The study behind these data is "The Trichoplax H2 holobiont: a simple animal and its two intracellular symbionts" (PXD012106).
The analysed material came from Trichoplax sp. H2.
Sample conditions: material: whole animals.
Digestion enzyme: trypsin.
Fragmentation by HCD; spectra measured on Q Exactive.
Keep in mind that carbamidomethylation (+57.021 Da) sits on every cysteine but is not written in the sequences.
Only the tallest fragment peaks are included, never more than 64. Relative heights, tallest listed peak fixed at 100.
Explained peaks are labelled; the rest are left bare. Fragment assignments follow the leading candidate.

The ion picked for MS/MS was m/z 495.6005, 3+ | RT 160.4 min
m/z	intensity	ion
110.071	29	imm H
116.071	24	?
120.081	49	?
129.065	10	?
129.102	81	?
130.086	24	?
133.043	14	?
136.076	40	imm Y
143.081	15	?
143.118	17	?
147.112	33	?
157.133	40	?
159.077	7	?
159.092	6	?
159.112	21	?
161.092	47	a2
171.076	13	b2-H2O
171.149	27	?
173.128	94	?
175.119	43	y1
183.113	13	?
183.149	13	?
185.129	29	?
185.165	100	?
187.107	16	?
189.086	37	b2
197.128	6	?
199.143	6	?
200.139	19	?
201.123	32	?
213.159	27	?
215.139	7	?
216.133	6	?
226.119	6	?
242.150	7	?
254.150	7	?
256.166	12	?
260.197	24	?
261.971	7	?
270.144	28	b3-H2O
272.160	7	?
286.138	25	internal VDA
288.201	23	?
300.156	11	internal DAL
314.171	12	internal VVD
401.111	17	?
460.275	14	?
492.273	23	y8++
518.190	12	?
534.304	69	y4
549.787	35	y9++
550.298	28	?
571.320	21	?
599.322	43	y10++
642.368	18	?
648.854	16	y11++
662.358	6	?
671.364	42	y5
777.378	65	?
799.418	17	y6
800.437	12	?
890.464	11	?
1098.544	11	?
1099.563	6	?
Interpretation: TSVVDALQHPYVR (0.99)
PTMs: none
Chemical formula: C66H105N19O20
Calculated mass: 1483.7783 Da
Mass error: +0.9 ppm
Explained intensity: 33%
Bonds covered: 8 of 12
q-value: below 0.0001
Protein: Stress-activated protein kinase JNK (TRIADDRAFT_30150, B3S6T0)
Protein positions: 305-317